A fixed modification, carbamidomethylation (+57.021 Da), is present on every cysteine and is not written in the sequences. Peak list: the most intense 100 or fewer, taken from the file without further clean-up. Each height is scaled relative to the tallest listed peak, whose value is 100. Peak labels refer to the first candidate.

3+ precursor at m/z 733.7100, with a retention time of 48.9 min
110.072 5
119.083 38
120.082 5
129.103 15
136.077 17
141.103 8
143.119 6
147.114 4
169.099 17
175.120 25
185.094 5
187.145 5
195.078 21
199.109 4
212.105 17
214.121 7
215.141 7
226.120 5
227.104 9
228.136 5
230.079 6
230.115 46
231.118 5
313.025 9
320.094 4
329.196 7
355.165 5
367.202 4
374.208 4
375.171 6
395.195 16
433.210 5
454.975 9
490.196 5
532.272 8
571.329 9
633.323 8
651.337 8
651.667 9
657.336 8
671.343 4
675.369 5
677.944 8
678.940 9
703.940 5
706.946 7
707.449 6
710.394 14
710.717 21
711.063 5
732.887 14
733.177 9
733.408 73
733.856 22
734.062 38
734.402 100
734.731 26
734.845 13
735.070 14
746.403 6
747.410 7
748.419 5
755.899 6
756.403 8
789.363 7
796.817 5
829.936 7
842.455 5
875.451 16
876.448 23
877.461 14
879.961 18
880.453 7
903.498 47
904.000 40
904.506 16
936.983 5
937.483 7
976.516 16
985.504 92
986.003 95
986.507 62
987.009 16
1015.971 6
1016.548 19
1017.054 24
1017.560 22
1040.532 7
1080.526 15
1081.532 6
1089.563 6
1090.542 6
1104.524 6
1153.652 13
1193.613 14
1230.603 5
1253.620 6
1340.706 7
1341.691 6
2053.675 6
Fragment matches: 175.120 (y1) | 532.272 (y4) | 789.363 (y6) | 1080.526 (y8) | 1193.613 (y9) | 755.899 (y12^2) | 879.961 (y14^2) | 936.983 (y15^2) | 985.504 (y16^2) | 657.336 (y16^3) | 230.115 (b2) | 1040.532 (y17-18^2) | 212.105 (b2-18) | 110.072 (immonium H) | 120.082 (immonium F) | 136.077 (immonium Y) | 231.118 (b2+i) | 756.403 (y12^2+i) | 937.483 (y15^2+i) | 986.003 (y16^2+i) | 986.507 (y16^2+2i) | 987.009 (y16^2+3i) | 1081.532 (y8+i)
Putative IDs:
* TQPNTFGLFLYKEQGYHR (confidence 0.99)
Elemental formula: C102H147N27O28; Matched intensity: 33%; Cleavages seen: 9 of 17; Source protein: Ras and Rab interactor 1 (RIN1, Q13671); Precursor neutral mass: 2198.108 Da

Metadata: Material from Homo sapiens was analysed. Ion dissociation was performed by HCD.